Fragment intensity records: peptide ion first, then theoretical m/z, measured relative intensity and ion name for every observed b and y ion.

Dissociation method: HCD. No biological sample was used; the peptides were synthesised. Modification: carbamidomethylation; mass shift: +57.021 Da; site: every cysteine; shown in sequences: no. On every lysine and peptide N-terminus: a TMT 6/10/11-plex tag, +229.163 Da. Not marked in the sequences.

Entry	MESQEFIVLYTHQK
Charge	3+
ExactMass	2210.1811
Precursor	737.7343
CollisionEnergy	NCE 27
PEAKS
(321.20 77) [y_3^2+] | (361.21 5) [b_1] | (371.72 56) [y_4^2+] | (376.28 70) [y_1] | (453.26 59) [y_5^2+]
(490.25 10) [b_2] | (504.33 100) [y_2] | (509.80 53) [y_6^2+] | (559.33 29) [y_7^2+] | (577.29 3) [b_3]
(615.87 8) [y_8^2+] | (641.39 99) [y_3] | (689.41 8) [y_9^2+] | (742.44 92) [y_4] | (834.39 46) [b_5]
(854.43 10) [b_12^2+] | (861.47 9) [y_12^2+] | (905.50 68) [y_5] | (918.46 25) [b_13^2+] | (981.45 47) [b_6]
(1018.59 27) [y_6] | (1094.54 39) [b_7] | (1117.66 13) [y_7] | (1193.61 30) [b_8] | (1230.74 4) [y_8]
(1306.69 15) [b_9] | (1469.75 5) [b_10] | (1570.80 4) [b_11]

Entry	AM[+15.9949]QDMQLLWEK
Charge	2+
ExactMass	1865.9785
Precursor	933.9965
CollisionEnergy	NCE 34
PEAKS
(301.21 47) [b_1] | (376.28 100) [y_1] | (448.24 11) [b_2] | (505.32 57) [y_2] | (576.30 6) [b_3]
(804.48 39) [y_4] | (917.57 22) [y_5] | (950.43 14) [b_6] | (1045.62 10) [y_6] | (1063.51 14) [b_7]
(1176.66 30) [y_7] | (1291.69 7) [y_8] | (1362.67 3) [b_9] | (1419.75 4) [y_9] | (1491.72 3) [b_10]

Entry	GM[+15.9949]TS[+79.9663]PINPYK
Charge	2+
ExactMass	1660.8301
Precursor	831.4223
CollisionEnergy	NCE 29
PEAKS
(287.19 3) [b_1] | (376.28 15) [y_1] | (434.23 3) [b_2] | (535.27 2) [b_3] | (539.34 3) [y_2]
(636.39 34) [y_3] | (702.27 1) [b_4] | (750.43 100) [y_4] | (863.52 1) [y_5] | (912.41 2) [b_6]
(960.57 32) [y_6] | (1026.45 4) [b_7]

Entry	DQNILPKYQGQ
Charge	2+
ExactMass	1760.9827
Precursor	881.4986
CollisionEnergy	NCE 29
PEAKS
(345.20 58) [b_1] | (473.26 21) [b_2] | (587.30 54) [b_3] | (634.39 38) [b_7^2+] | (700.38 71) [b_4]
(715.92 29) [b_8^2+] | (779.95 46) [b_9^2+] | (808.46 25) [b_10^2+] | (813.47 96) [b_5] | (852.48 8) [y_5]
(949.53 100) [y_6] | (1062.61 25) [y_7] | (1175.70 4) [y_8] | (1289.74 4) [y_9] | (1417.80 4) [y_10]

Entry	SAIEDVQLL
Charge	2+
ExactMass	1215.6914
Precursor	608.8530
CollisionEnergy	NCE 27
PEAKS
(132.10 6) [y_1] | (245.19 41) [y_2] | (373.24 4) [y_3] | (388.24 3) [b_2] | (501.32 16) [b_3]
(630.37 14) [b_4] | (745.39 100) [b_5] | (844.46 48) [b_6] | (972.52 86) [b_7] | (1085.60 3) [b_8]

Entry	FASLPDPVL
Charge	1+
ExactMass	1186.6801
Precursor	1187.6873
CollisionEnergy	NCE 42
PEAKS
(231.17 6) [y_2] | (328.22 8) [y_3] | (377.24 77) [b_1] | (448.28 87) [b_2] | (535.31 100) [b_3]
(648.39 9) [b_4] | (860.47 4) [b_6]